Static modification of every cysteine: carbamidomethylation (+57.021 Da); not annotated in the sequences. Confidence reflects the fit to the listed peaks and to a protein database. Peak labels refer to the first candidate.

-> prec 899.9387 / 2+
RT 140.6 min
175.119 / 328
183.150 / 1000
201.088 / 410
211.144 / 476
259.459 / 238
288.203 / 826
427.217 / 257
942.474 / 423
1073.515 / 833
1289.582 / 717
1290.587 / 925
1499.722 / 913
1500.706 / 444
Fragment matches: y1 +R (175.119); y2 +L (288.203); y8 (942.474); y9 +M (1073.515); y11 +SE (1289.582); y13 +PL (1499.722); b2 +AE (201.088); internal-PL-CO (183.150); internal-PL (211.144); internal-PLSE (427.217); y11 iso1 (1290.587)
Peptide call: AEVPLSEMFGYATDLR, probability 0.90
Modified residues: none
Formula: C80H123N19O26S
Calculated monoisotopic mass: 1797.8607 Da
Matched intensity: 91%
Cleavages seen: 7 of 15
Residues whose order the peaks leave open: A1-E2, P4-L5, S6-E7, F9-D14

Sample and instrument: Protease for the digest: trypsin. Instrument for these spectra: Q Exactive.